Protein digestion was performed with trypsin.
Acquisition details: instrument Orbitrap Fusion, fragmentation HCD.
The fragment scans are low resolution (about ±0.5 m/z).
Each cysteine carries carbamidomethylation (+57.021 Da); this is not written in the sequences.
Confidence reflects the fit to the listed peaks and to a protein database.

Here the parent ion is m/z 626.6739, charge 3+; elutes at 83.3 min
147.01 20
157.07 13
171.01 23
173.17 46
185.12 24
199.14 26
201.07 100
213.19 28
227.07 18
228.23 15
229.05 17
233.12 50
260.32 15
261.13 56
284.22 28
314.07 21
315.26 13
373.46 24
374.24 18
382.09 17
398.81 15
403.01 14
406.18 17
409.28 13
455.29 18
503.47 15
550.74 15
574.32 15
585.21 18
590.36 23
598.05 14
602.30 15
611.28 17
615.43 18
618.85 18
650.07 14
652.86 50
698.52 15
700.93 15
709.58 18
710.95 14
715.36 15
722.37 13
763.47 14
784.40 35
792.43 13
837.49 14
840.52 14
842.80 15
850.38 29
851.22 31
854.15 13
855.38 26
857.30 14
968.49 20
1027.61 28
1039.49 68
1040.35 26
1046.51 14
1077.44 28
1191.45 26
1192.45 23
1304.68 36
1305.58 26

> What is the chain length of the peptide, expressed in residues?
Length: 16 residues.

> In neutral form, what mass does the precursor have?
1877.000 Da, i.e. (m/z − 1.00728) × 3.

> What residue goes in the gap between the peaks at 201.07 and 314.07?
It works out to 113.00, which fits leucine or isoleucine (L/I) (residue mass 113.08).

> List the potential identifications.
AEIFILNNLSIEDMKK
Probability: 0.99

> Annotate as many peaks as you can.
147.01,y1
173.17,a2
201.07,b2
261.13,y4^2
314.07,b3
382.09,y6^2
406.18,y3
574.32,b5
650.07,y5
652.86,y11^2
709.58,y12^2
763.47,y6
784.40,b7-NH3
850.38,y7
1077.44,y9
1191.45,y10
1192.45,y10 iso1
1304.68,y11
1305.58,y11 iso1

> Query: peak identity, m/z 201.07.
mz=201.07; ion=b2; description=the first 2 residues (AE), charge 1+